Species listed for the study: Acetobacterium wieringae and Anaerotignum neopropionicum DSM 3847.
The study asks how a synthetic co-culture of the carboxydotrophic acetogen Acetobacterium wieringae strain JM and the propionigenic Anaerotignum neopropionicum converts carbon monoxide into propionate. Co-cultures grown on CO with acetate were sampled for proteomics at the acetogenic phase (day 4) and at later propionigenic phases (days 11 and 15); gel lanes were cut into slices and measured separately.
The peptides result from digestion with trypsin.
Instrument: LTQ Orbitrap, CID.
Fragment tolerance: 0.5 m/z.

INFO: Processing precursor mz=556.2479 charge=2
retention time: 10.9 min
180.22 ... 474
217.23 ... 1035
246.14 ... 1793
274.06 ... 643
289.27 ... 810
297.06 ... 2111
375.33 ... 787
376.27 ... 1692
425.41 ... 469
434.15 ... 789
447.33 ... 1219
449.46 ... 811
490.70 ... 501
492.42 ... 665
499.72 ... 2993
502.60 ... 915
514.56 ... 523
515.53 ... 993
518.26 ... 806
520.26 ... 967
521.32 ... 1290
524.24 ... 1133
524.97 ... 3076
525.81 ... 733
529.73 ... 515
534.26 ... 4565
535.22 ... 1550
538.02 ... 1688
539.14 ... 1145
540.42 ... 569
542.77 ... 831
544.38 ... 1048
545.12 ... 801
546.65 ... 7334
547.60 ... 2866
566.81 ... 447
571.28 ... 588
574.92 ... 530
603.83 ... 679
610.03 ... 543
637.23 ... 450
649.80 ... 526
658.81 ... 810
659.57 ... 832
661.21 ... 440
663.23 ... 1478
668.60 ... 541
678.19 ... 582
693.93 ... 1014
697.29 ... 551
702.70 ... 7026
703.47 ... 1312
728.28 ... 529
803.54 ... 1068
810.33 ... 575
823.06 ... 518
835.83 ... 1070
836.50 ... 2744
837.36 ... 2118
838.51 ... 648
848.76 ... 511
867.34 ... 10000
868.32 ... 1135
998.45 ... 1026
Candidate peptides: {"IMGM(ox)ESASGGR": "almost certain, 99%"}
Elemental formula: C42H74N14O17S2; Share of listed intensity explained: 33%; Bonds covered: 8 of 10; Protein match: Elongation factor G (fusA, A0A5D0WND1); Residues: 626-636; Organism: Acetobacterium wieringae; Measured neutral mass: 1110.481 Da; Residues the ladder does not order: G9-R11
Assigned peaks:
180.22 ... 474 [?]
217.23 ... 1035 [a2]
246.14 ... 1793 [?]
274.06 ... 643 [a3]
289.27 ... 810 [y3]
297.06 ... 2111 [?]
375.33 ... 787 [?]
376.27 ... 1692 [y4]
425.41 ... 469 [?]
434.15 ... 789 [y9^2]
447.33 ... 1219 [y5]
449.46 ... 811 [?]
490.70 ... 501 [?]
492.42 ... 665 [?]
499.72 ... 2993 [y10^2]
502.60 ... 915 [?]
514.56 ... 523 [?]
515.53 ... 993 [?]
518.26 ... 806 [?]
520.26 ... 967 [?]
521.32 ... 1290 [?]
524.24 ... 1133 [?]
524.97 ... 3076 [?]
525.81 ... 733 [?]
529.73 ... 515 [?]
534.26 ... 4565 [y6]
535.22 ... 1550 [y6 13C]
538.02 ... 1688 [?]
539.14 ... 1145 [?]
540.42 ... 569 [?]
542.77 ... 831 [?]
544.38 ... 1048 [?]
545.12 ... 801 [?]
546.65 ... 7334 [?]
547.60 ... 2866 [?]
566.81 ... 447 [?]
571.28 ... 588 [?]
574.92 ... 530 [?]
603.83 ... 679 [?]
610.03 ... 543 [?]
637.23 ... 450 [a6]
649.80 ... 526 [?]
658.81 ... 810 [?]
659.57 ... 832 [?]
661.21 ... 440 [?]
663.23 ... 1478 [y7]
668.60 ... 541 [?]
678.19 ... 582 [?]
693.93 ... 1014 [?]
697.29 ... 551 [?]
702.70 ... 7026 [?]
703.47 ... 1312 [?]
728.28 ... 529 [?]
803.54 ... 1068 [?]
810.33 ... 575 [y8]
823.06 ... 518 [?]
835.83 ... 1070 [?]
836.50 ... 2744 [?]
837.36 ... 2118 [?]
838.51 ... 648 [?]
848.76 ... 511 [?]
867.34 ... 10000 [y9]
868.32 ... 1135 [y9 13C]
998.45 ... 1026 [y10]